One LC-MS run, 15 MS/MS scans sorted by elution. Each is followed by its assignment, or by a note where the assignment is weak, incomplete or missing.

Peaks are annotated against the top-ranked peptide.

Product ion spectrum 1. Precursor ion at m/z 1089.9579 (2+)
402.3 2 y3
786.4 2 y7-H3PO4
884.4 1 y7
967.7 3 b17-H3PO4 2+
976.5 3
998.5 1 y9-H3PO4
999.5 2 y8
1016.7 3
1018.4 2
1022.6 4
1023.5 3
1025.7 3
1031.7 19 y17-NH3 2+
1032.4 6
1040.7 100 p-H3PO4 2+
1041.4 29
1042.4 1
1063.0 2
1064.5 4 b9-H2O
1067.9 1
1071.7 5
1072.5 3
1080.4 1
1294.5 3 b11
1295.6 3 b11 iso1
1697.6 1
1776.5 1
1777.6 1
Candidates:
1. VMHTQC[Carbamidomethyl]HSTPDS[Phospho]AEDVRK at M+1 (90%)

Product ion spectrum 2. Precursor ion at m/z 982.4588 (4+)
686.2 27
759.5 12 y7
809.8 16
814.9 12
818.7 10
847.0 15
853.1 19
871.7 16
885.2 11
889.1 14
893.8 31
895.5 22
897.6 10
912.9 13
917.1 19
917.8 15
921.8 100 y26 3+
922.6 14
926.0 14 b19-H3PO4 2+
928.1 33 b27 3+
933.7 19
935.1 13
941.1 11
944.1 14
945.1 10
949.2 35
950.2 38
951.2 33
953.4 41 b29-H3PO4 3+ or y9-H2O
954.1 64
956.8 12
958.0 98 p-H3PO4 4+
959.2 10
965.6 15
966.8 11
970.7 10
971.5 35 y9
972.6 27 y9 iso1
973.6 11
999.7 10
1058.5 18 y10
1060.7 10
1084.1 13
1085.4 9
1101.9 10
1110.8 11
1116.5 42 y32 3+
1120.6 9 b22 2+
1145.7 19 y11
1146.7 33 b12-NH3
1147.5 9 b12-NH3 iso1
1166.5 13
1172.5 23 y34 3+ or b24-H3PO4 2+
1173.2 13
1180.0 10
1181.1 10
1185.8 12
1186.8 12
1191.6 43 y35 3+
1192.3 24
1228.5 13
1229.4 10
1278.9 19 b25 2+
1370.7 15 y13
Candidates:
1. LLQGPAPSSPSKAPHSPES[Phospho]PGHSDNPQSSPDSLEASPR at M+1 (30%)
2. LLQGPAPSS[Phospho]PSKAPHSPESPGHSDNPQSSPDSLEASPR at M+1 (25%)
3. LLQGPAPSSPSKAPHS[Phospho]PESPGHSDNPQSSPDSLEASPR at M+1 (25%)
4. LLQGPAPS[Phospho]SPSKAPHSPESPGHSDNPQSSPDSLEASPR at M+1 (10%)
The fragments leave the site open.

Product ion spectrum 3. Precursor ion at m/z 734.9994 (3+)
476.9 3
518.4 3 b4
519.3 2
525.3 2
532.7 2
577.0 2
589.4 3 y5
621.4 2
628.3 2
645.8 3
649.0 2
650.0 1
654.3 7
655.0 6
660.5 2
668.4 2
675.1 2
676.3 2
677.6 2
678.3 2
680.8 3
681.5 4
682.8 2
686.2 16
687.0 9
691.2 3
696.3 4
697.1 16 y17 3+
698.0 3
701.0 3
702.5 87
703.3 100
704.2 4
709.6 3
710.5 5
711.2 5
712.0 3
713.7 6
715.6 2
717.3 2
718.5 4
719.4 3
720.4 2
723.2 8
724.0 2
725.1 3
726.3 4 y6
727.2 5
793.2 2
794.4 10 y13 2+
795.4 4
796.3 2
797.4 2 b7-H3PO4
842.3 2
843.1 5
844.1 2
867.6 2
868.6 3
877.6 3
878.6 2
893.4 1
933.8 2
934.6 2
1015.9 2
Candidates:
1. LEKM[Oxidation]PS[Phospho]IPEEPEHGDLER at M+1 (99%)

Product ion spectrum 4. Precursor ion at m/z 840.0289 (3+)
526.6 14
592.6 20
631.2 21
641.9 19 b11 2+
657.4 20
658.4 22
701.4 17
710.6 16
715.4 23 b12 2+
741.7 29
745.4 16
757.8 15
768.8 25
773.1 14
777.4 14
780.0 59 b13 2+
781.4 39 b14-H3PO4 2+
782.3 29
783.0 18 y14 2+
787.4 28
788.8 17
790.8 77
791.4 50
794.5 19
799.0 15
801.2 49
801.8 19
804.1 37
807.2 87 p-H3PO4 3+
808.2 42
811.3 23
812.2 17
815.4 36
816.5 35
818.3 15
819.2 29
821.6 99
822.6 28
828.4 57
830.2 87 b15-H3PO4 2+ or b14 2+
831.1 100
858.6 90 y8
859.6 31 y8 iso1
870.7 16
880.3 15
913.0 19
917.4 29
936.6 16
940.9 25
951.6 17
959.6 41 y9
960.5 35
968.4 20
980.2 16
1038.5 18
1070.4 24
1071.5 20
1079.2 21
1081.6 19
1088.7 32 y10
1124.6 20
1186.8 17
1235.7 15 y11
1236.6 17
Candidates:
1. NEPRSS[Phospho]DSEEAFETPESTTPVK at M+1 (35%)
2. NEPRS[Phospho]SDSEEAFETPESTTPVK at M+1 (30%)
3. NEPRSSDS[Phospho]EEAFETPESTTPVK at M+1 (25%)
The fragments leave the site open.

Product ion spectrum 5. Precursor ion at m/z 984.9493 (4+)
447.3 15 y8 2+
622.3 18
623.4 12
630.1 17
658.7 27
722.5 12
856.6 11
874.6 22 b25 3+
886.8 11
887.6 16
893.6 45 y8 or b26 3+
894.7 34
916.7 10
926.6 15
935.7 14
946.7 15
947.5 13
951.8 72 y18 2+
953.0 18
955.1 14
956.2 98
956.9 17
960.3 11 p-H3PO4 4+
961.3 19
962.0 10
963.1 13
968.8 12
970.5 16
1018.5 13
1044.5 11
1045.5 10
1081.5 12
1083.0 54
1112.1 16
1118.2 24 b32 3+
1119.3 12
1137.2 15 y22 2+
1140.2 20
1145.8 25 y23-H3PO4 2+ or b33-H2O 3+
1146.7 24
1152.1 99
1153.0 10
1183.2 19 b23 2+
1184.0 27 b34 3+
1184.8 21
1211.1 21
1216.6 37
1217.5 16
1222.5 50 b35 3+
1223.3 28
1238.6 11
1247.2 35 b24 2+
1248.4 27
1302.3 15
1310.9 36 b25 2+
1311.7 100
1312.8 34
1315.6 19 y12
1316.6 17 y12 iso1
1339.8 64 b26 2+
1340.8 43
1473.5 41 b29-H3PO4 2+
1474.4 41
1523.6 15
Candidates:
1. AQINHNIAMQN[Deamidated]GRVDGSNLEGGSQQGPS[Phospho]TPPNTPDPR at M+1 (30%)
2. AQIN[Deamidated]HNIAMQNGRVDGSNLEGGSQQGPS[Phospho]TPPNTPDPR at M+1 (15%)
3. AQINHN[Deamidated]IAMQNGRVDGSNLEGGSQQGPS[Phospho]TPPNTPDPR at M+1 (15%)
4. AQINHNIAMQNGRVDGSN[Deamidated]LEGGSQQGPS[Phospho]TPPNTPDPR at M+1 (10%)

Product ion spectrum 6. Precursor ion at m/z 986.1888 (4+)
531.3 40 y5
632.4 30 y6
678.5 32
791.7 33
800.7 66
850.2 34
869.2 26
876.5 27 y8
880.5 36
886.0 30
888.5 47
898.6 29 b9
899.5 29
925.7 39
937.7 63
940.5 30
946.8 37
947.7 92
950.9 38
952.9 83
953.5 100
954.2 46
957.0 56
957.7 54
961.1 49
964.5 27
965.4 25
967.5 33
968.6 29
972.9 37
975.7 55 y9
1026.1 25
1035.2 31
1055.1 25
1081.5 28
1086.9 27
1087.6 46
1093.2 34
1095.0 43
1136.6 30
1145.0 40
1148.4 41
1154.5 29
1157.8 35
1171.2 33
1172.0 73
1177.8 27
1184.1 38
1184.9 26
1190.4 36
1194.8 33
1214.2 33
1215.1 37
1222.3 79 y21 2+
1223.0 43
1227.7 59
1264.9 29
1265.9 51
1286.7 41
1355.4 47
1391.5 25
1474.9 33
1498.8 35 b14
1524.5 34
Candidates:
1. VQGEAVSNIQENTQT[Phospho]PTVQEESEEEEVDETGVEVK at M+1 (25%)
2. VQGEAVSNIQENTQTPTVQEES[Phospho]EEEEVDETGVEVK at M+1 (20%)
3. VQGEAVSNIQENTQTPT[Phospho]VQEESEEEEVDETGVEVK at M+1 (5%)
The fragments leave the site open.

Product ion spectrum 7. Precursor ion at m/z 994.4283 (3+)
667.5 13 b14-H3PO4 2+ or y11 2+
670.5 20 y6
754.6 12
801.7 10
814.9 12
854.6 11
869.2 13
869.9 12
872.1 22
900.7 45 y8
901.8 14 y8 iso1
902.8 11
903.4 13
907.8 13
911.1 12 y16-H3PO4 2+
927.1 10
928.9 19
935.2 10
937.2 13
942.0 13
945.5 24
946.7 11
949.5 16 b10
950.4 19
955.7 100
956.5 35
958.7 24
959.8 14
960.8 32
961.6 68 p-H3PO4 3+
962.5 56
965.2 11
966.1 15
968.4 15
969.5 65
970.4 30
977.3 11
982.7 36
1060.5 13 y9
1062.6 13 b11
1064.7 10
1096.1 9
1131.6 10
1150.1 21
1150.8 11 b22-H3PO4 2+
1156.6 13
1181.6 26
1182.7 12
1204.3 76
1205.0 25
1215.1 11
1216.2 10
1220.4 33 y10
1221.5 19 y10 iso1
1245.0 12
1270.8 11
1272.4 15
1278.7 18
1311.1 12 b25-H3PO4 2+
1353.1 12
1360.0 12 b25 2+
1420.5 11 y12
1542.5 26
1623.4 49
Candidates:
1. ATNHGVGQAILT[Phospho]STESLC[Carbamidomethyl]C[Carbamidomethyl]ETSSFSDK at M+1 (30%)
2. ATNHGVGQAILTS[Phospho]TESLC[Carbamidomethyl]C[Carbamidomethyl]ETSSFSDK at M+1 (25%)
3. ATNHGVGQAILTSTES[Phospho]LC[Carbamidomethyl]C[Carbamidomethyl]ETSSFSDK at M+1 (20%)
4. ATNHGVGQAILTST[Phospho]ESLC[Carbamidomethyl]C[Carbamidomethyl]ETSSFSDK at M+1 (15%)
The fragments leave the site open.

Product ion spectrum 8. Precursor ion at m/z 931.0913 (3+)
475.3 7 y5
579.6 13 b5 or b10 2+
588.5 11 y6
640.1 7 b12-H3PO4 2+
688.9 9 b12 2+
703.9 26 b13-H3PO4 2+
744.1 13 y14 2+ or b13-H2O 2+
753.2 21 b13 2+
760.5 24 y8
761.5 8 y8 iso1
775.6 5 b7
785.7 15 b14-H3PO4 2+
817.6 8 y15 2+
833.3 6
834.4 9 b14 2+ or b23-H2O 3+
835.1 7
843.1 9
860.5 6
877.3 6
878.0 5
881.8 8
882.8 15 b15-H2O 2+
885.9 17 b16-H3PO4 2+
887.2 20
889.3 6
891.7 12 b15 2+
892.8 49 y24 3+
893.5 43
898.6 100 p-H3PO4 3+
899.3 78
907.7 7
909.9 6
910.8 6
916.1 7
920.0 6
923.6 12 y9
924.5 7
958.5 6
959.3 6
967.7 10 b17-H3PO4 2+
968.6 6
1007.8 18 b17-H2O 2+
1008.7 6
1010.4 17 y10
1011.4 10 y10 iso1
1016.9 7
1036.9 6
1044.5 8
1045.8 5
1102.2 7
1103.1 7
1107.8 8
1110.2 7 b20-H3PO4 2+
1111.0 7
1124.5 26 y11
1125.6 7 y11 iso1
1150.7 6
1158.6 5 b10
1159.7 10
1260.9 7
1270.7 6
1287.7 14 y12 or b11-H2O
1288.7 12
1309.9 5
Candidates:
1. N[Deamidated]GLHRPVS[Phospho]TDFAQYNSYGDISGGVR (90%)

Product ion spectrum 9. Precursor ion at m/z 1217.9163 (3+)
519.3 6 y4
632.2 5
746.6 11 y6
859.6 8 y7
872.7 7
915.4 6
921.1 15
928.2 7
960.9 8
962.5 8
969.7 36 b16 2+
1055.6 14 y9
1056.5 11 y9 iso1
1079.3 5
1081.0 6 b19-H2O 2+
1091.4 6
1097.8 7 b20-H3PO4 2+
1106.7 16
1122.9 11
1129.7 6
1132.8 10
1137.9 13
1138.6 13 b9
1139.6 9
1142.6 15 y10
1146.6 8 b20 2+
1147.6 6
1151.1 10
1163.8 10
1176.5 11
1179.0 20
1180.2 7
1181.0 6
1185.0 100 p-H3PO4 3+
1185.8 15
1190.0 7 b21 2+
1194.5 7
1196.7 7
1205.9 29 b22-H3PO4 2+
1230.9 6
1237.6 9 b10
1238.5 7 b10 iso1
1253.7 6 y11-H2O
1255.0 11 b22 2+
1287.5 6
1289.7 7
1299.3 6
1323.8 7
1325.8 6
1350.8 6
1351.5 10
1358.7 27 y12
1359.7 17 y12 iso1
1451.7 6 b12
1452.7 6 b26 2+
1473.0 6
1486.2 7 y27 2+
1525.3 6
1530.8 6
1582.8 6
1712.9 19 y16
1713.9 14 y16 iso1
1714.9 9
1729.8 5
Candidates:
1. KRNS[Phospho]LESQDVLTNQEDGPSISESPVLNIENEK at M+2 (45%)
2. KRNSLES[Phospho]QDVLTNQEDGPSISESPVLNIENEK at M+2 (35%)
The fragments leave the site open.

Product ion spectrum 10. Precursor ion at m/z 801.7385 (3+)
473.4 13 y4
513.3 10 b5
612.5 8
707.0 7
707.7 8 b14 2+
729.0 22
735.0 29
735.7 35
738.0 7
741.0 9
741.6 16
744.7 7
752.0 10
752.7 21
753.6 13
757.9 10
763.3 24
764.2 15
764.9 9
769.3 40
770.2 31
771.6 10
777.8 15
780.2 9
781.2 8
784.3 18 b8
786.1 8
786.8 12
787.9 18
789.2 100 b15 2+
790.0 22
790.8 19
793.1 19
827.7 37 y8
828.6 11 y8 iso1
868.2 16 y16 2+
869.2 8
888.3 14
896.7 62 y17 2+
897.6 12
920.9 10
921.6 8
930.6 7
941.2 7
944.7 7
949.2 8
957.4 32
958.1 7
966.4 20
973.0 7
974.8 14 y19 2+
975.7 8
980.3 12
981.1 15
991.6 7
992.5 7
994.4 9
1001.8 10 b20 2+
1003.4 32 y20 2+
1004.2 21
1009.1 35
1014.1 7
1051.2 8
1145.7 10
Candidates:
1. [Formyl]-AWIGGVGDC[Carbamidomethyl]KLGGNYGPTVAVQR (80%)

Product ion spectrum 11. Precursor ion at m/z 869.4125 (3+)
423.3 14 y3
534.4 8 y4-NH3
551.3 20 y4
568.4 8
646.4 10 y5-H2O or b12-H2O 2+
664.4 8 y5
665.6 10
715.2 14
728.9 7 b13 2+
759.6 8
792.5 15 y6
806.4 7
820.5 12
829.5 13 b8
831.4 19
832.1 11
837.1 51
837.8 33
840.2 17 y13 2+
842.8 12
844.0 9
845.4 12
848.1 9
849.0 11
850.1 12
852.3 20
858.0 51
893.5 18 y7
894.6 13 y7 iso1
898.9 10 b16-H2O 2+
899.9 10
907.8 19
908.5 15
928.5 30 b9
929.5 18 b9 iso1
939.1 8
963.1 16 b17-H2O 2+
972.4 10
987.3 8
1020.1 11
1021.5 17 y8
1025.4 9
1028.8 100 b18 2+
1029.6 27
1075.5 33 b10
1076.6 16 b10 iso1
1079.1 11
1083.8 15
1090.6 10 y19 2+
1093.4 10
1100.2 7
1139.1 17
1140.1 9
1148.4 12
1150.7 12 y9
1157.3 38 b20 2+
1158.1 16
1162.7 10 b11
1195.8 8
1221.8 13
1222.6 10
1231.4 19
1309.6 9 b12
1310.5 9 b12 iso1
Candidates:
1. [Formyl]-RIEGGSSNVFSM[Oxidation]FEQTQIQEFK (85%)

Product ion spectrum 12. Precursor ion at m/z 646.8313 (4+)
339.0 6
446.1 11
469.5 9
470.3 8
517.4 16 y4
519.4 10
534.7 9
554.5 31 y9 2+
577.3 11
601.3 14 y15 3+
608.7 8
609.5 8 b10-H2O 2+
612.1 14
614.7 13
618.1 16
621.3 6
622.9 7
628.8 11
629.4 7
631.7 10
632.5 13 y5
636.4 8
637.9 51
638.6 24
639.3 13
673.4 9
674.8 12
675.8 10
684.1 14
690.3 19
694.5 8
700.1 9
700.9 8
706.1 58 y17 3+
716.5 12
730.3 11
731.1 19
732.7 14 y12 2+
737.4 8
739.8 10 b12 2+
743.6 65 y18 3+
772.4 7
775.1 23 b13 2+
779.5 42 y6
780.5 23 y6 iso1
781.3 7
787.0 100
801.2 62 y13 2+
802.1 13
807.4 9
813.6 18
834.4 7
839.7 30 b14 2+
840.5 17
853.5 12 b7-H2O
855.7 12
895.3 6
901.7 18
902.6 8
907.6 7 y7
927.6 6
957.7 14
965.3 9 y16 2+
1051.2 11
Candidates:
1. [Formyl]-AKELWQSIHNLEAEKFDLQEK (75%)

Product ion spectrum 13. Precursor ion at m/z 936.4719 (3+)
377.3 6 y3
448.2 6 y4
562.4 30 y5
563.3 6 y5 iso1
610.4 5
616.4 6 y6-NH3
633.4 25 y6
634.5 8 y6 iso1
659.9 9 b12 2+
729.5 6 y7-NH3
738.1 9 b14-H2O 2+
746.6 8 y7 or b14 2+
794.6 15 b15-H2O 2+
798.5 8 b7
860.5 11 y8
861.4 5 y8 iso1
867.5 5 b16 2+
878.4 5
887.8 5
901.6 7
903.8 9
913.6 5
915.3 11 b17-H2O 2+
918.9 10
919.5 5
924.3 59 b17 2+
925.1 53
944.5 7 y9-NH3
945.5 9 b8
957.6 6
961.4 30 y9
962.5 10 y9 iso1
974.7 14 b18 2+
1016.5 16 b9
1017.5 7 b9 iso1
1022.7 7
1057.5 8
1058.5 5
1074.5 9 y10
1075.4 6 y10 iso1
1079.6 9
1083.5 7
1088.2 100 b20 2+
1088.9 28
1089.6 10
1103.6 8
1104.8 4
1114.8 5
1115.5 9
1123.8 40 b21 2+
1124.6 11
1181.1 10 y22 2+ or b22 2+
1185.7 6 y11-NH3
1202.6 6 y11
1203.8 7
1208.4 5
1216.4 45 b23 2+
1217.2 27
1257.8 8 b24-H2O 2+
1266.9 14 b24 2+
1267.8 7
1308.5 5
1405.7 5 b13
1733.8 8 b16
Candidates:
1. [Formyl]-FAAEHTIFASNTSSLQITNIANATTR (70%)

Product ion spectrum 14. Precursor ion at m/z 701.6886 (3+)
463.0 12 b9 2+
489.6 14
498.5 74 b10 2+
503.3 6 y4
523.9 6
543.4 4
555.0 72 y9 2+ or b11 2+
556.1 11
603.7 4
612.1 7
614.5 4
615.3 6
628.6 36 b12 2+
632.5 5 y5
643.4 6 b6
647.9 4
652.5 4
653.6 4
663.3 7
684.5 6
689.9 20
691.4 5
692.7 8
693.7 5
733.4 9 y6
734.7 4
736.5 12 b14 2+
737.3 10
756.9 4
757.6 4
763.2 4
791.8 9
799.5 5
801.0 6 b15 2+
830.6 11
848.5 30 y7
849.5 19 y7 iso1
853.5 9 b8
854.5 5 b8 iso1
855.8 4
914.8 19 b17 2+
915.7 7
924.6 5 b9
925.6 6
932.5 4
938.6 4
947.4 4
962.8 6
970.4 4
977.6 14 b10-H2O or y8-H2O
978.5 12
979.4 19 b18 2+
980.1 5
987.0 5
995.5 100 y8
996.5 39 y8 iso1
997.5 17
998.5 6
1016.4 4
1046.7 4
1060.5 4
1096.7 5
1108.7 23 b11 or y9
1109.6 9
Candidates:
1. PLEESSPIAAIFDTENLEK (99%)

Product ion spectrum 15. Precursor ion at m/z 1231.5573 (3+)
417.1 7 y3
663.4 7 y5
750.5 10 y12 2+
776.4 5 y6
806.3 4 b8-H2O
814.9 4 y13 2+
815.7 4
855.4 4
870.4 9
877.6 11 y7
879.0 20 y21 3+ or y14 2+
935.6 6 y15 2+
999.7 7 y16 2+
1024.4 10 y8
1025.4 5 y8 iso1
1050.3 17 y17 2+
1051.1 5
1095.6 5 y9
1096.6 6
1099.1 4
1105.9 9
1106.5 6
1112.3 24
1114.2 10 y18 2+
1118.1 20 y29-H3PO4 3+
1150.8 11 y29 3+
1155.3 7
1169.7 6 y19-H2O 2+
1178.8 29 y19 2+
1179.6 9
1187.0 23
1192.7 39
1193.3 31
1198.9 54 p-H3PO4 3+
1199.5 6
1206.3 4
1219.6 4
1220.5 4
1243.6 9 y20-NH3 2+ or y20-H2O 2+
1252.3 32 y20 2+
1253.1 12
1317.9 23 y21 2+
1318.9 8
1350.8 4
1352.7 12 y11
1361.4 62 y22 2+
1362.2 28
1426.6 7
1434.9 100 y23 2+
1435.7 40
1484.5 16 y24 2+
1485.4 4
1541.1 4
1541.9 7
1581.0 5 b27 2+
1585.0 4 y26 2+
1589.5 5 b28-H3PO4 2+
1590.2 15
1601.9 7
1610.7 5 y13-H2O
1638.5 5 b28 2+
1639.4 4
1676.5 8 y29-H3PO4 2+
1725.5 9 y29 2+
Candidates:
1. IEGGS[Phospho]SNVFSMFEQTQIQEFKEAFTIMDQNR at M+1 (60%)
2. IEGGSS[Phospho]NVFSMFEQTQIQEFKEAFTIMDQNR at M+1 (35%)
The fragments leave the site open.

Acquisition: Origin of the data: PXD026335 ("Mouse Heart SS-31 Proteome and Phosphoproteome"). This one is from Mus musculus. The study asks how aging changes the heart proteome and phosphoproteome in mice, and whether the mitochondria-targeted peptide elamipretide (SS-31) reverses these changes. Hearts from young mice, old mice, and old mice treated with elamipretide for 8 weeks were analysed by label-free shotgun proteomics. Hearts ground in liquid nitrogen, lysed in 8 M urea, reduced, alkylated and trypsin-digested, then desalted on tC18. Phosphopeptides enriched by Fe-IMAC; nanoLC C18 90 min gradient on an Orbitrap Velos, top-20 CID data-dependent acquisition. The sample: material: heart; extract: phosphopeptide enrichment (Fe-IMAC); method: LTQ Orbitrap Velos, CID ion trap MS/MS. Cleaved with trypsin. How were the ions fragmented? By CID. Fragment tolerance: 0.5 m/z.